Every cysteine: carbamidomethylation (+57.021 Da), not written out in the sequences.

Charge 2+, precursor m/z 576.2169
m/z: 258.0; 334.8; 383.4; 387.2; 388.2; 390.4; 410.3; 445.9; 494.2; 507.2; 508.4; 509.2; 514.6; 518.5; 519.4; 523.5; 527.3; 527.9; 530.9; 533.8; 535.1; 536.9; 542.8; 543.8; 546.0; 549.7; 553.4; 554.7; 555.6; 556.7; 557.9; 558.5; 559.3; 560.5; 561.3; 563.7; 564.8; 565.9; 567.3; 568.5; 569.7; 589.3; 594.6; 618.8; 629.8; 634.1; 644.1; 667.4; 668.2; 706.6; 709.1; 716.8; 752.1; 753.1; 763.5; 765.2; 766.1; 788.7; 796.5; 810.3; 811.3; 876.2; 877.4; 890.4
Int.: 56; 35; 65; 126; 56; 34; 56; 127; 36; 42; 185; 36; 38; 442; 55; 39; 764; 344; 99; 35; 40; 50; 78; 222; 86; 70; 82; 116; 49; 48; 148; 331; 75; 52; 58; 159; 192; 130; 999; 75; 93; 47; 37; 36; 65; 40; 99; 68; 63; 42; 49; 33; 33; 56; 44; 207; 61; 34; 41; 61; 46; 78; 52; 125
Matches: {"CPEPCPS[Phospho]PK": "75%", "CPEPCPPS[Phospho]K": "25%"}
Ion assignments for the first candidate: 508.4 = y4, 765.2 = y6, 258.0 = b2, 387.2 = b3, 644.1 = b5, 410.3 = y4-H3PO4, 667.4 = y6-H3PO4, 810.3 = b7-H3PO4, 890.4 = b7-H2O, 527.3 = parent-H3PO4++, 567.3 = parent-H2O++, 766.1 = y6 iso1

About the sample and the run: Sampled organism(s): Homo sapiens. Experimental condition: strain: BT474; material: isolated integrin-associated adhesion complexes. Acquired on LTQ FT. Fragments were measured at unit resolution, so match them within 0.5 m/z.